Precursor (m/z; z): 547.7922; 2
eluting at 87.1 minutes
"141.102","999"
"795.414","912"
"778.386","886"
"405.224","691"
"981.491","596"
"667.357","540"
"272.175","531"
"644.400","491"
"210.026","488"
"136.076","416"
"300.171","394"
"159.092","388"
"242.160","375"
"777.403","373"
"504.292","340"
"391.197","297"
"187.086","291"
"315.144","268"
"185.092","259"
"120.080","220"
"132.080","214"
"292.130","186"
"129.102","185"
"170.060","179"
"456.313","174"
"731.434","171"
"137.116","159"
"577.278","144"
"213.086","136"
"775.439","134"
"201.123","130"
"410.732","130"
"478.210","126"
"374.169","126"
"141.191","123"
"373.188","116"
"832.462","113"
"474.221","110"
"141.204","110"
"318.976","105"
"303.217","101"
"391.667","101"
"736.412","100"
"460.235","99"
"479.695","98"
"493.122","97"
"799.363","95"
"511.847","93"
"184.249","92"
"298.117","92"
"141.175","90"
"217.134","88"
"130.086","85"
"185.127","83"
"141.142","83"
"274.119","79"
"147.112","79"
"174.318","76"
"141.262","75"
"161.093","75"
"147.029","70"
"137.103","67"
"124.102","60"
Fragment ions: y2 +SK[Label:13C(6)15N(2)] 242.160; y3 +Y 405.224; y4 +V 504.292; y5 +Y 667.357; y6 +Q 795.414; y7 +W 981.491; b2 +IW 300.171; y1-H2O 137.116; y6-H2O 777.403; y6-NH3 778.386; a2 272.175; internal QY 292.130; internal WQ 315.144; internal QYV 391.197; internal WQY 478.210; internal WQYV 577.278; imm Y 136.076; imm W 159.092
Putative peptide: IWQYVYSK[Label:13C(6)15N(2)] [secure, 99%]
Modifications: a heavy SILAC label on K8
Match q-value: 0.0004

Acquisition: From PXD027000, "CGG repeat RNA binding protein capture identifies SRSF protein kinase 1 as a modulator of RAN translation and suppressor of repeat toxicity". Taxon: Homo sapiens. Triplex SILAC HEK293T, PP7-tagged RNA baits captured with PCP-3xFLAG on M2 FLAG beads; on-bead DTT reduction and trypsin digestion; 50 cm PepMap C18 nano-LC, 180 min gradient; Orbitrap Fusion. Experimental condition: strain: HEK293T; material: cells; extract: FLAG pull-down of PP7-tagged RNA. Protease used: trypsin. Mass spectrometer: Orbitrap Fusion. Fragmentation method: HCD.